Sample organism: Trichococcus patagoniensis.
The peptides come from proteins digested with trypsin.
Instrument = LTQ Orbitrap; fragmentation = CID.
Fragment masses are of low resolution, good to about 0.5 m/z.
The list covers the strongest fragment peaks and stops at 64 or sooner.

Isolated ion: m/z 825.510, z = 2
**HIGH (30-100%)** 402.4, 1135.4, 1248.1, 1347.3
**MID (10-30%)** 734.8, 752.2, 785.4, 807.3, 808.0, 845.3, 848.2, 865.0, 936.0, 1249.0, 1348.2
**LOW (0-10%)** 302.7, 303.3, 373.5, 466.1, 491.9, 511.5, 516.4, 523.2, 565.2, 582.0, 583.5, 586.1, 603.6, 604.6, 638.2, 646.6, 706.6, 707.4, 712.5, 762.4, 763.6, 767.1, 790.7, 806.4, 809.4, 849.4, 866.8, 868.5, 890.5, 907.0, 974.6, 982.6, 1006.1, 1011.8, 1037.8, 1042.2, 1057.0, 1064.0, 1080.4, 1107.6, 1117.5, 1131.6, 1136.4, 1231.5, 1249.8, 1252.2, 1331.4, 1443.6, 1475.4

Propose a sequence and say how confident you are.
IVNALQILAQALVQR
P(correct): 95%

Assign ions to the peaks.
1135.4 is b11, 402.4 is y3, 785.4 is y7, 752.2 is b7, 586.1 is y5, 1136.4 is b11 iso1, 303.3 is y2, 511.5 is b5, 1011.8 is y9

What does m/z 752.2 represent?
mz=752.2; ion=b7; description=the first 7 residues (IVNALQI), charge 1+